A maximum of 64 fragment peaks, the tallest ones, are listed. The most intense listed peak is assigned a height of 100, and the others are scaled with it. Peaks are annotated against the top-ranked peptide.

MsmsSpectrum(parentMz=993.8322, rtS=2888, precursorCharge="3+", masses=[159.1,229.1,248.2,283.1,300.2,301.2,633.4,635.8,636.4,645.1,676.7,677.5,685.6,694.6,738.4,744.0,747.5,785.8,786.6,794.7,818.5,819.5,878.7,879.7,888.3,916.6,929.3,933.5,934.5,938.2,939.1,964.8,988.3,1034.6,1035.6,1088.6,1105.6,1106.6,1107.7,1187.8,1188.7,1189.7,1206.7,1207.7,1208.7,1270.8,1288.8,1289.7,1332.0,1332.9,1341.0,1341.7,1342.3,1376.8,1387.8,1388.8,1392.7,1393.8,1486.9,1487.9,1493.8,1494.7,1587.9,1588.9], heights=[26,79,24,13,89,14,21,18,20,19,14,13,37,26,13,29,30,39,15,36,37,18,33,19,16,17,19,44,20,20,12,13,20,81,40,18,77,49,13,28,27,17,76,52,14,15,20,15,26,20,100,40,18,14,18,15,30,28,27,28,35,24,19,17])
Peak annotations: 248.2 -> y2 +TK; 633.4 -> y6; 747.5 -> y7 +N; 818.5 -> y8 +A; 933.5 -> y9 +D; 1034.6 -> y10 +T; 1105.6 -> y11 +A; 1206.7 -> y12 +T; 1392.7 -> y13 +W; 1493.8 -> y14 +T; 1341.0 -> y25^2; 229.1 -> b2 +NN; 300.2 -> b3 +A; 1187.8 -> b11; 1288.8 -> b12 +T; 645.1 -> b12^2; 1387.8 -> b13 +V; 694.6 -> b13^2; 1486.9 -> b14 +V; 744.0 -> b14^2; 1587.9 -> b15 +T; 794.7 -> b15^2; 938.2 -> b17^2 +WT; 1088.6 -> y11-17; 738.4 -> y14-18^2; 283.1 -> b3-17; 1270.8 -> b12-18; 878.7 -> b16-18^2; 929.3 -> b17-18^2; 988.3 -> prec-18^3; 159.1 -> imm(W); 819.5 -> y8 M+1; 934.5 -> y9 M+1; 1035.6 -> y10 M+1; 1106.6 -> y11 M+1; 1188.7 -> b11 M+1; 1207.7 -> y12 M+1; 1289.7 -> b12 M+1; 1388.8 -> b13 M+1; 1393.8 -> y13 M+1; 1487.9 -> b14 M+1; 1494.7 -> y14 M+1; 1588.9 -> b15 M+1
Candidate: NNAPEAYRLGTTVVTWTATDANGNTITK 99%
PTMs: none | Chemical formula: C128H203N37O45 | Calculated monoisotopic mass: 2978.4734 Da | Explained intensity: 78% | Bonds covered: 15 of 27 | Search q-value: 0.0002 | Taxon: Ruminiclostridium cellulolyticum

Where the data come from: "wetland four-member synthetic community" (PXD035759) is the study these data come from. Sample details: organism: Ruminiclostridium cellulolyticum + Desulfovibrio vulgaris + Methanospirillum hungatei + Methanosaeta concilii; strain: H10 + Hildenborough + JF-1 + GP6; material: cells (quad-culture cell pellet); medium: modified VM medium with 10 g/L cellulose. The proteins underwent trypsin digestion. Precursors were fragmented using HCD; instrument: LTQ Orbitrap Elite. Fragment masses are of low resolution, good to about 0.5 m/z.